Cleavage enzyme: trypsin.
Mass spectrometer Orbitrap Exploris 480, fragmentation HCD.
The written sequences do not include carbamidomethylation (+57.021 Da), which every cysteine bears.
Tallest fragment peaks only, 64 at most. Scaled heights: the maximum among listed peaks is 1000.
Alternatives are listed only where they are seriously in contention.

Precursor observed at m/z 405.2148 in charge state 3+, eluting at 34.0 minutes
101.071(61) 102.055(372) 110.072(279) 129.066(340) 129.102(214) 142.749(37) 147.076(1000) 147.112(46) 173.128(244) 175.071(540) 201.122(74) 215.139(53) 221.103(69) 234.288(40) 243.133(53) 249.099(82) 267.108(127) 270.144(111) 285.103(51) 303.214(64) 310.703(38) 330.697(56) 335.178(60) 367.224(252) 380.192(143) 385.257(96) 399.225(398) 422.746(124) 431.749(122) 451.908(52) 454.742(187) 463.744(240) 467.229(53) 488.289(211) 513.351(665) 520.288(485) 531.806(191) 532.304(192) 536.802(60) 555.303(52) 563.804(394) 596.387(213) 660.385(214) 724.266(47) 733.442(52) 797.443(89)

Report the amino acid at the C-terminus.
K, that is, lysine.

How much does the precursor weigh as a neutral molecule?
1212.623 Da, which is the difference m/z − 1.00728 multiplied by 3.

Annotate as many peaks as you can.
{"y1": 147.112, "y2": 303.214, "y4": 513.351, "y5": 660.385, "y5²⁺": 330.697, "y6": 797.443, "y6²⁺": 399.225, "y7²⁺": 463.744, "y8²⁺": 520.288, "y9²⁺": 563.804, "b2": 175.071, "y1-H2O": 129.102, "y5-CH4SO": 596.387, "y6-CH4SO": 733.442, "y6-CH4SO²⁺": 367.224, "y7-CH4SO²⁺": 431.749, "y7-H2O²⁺": 454.742, "y8-CH4SO²⁺": 488.289, "y9-CH4SO²⁺": 531.806, "b3-H2O": 270.144, "a2": 147.076, "int SL-CO": 173.128, "int SL": 201.122, "int LE-CO": 215.139, "int LE": 243.133, "int EH-H2O": 249.099, "int EH": 267.108, "int HM(+15.99)": 285.103, "int LEH": 380.192, "immonium E": 102.055, "immonium H": 110.072, "y9-CH4SO²⁺ isotope": 532.304}

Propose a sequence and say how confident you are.
SSLEHM(+15.99)PLRK (confidence 99%)

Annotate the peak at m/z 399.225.
m/z: 399.225 | Ion: y6²⁺ | Description: the last 6 residues (HMPLRK), charge 2+

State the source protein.
Nucleotidyltransferase (RL0771, Q1ML88, Rhizobium johnstonii), residues 20 to 29; the same sequence is also encoded elsewhere (other genes: 15).